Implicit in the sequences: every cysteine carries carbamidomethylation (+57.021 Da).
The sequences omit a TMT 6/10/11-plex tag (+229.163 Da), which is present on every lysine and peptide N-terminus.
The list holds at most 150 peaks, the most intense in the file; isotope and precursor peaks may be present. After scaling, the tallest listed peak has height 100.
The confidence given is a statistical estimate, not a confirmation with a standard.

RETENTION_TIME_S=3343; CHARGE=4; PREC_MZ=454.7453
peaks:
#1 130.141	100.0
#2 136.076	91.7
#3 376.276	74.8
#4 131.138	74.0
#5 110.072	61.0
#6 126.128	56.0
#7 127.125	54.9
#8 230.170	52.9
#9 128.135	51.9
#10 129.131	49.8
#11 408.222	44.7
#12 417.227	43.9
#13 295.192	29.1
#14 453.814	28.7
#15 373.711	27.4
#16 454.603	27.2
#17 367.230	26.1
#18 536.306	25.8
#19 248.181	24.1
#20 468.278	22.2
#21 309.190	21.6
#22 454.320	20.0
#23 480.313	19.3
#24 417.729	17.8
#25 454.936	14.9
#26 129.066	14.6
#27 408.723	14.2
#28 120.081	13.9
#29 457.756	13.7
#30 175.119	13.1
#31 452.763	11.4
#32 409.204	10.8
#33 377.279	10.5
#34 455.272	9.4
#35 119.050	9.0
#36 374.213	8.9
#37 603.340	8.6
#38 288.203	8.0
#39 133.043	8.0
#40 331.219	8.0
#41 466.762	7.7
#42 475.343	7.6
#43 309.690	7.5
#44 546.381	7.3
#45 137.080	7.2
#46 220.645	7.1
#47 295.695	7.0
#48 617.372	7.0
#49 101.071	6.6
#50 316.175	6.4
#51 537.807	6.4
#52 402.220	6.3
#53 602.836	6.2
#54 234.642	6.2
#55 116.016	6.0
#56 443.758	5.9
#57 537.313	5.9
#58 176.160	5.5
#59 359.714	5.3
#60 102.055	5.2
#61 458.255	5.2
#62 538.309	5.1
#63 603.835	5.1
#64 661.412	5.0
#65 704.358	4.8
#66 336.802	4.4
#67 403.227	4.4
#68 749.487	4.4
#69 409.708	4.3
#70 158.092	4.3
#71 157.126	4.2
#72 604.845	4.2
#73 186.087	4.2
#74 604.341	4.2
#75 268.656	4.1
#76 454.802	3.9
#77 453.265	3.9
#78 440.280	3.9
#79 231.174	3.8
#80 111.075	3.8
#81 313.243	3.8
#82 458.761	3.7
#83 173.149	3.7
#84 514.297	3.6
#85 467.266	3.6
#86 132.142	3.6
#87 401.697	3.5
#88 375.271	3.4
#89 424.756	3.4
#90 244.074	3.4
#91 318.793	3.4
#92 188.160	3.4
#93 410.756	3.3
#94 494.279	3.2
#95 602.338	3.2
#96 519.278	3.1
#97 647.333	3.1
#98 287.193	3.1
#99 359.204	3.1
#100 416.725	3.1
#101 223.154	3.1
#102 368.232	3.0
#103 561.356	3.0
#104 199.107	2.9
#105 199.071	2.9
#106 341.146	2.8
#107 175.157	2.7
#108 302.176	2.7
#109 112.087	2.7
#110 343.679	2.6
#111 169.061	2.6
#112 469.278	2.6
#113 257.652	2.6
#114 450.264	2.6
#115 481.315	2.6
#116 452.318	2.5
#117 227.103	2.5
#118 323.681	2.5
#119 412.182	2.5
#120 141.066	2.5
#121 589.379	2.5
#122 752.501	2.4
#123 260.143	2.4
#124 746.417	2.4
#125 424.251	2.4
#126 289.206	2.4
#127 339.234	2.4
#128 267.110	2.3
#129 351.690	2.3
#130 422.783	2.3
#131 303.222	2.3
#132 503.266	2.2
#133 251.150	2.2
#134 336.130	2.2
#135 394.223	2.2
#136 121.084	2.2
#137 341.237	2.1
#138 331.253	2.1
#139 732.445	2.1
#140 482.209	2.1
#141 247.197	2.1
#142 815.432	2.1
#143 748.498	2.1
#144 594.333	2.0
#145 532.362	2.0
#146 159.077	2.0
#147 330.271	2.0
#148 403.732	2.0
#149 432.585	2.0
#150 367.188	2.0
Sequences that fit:
* HLHESVYGQCK (99%)
Modifications: only the fixed ones; Matched intensity: 66%; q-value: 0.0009; Protein's organism: Canis lupus; Stretches of unproven order: Y7-Q9
Fragment matches:
ion	m/z
immonium Q	101.071
immonium E	102.055
immonium H	110.072
immonium H isotope	111.075
reporter	126.128
reporter	127.125
reporter	128.135
reporter	129.131
reporter	130.141
reporter	131.138
reporter isotope	132.142
immonium C(cam)	133.043
immonium Y	136.076
immonium Y isotope	137.080
internal-GQ-CO	158.092
internal-GQ	186.087
internal-LH-CO	223.154
cleaved tag	230.170
cleaved tag isotope	231.174
internal-LH	251.150
y2-NH3++	260.143
internal-HE	267.110
y2++	268.656
b3++	309.190
b3++ isotope	309.690
a1	339.234
b1	367.230
b1 isotope	368.232
b4++	373.711
b4++ isotope	374.213
y1	376.276
y1 isotope	377.279
b5-H2O++	408.222
b5-H2O++ isotope	408.723
b5++	417.227
b5++ isotope	417.729
a2	452.318
b6-H2O++	457.756
b6-H2O++ isotope	458.255
b6-H2O++ 2nd isotope	458.761
b6++	466.762
b6++ isotope	467.266
b2	480.313
b2 isotope	481.315
y2-NH3	519.278
y2	536.306
y2 isotope	537.313
a3	589.379
b3	617.372
y3-NH3	647.333
y4-NH3	704.358
b4	746.417
b5-H2O	815.432

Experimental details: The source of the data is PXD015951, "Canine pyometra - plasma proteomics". The sample was sourced from Canis lupus familiaris. Plasma proteome profiles of dogs with pyometra, a uterine inflammatory disease from secondary bacterial infection, were compared with clinically healthy dogs. Six healthy and six affected bitches were analysed with TMT sixplex labelling, with a pooled internal standard in each set. Sample conditions: material: blood plasma. Protein digestion was performed with trypsin. For these measurements the instrument was Q Exactive Plus.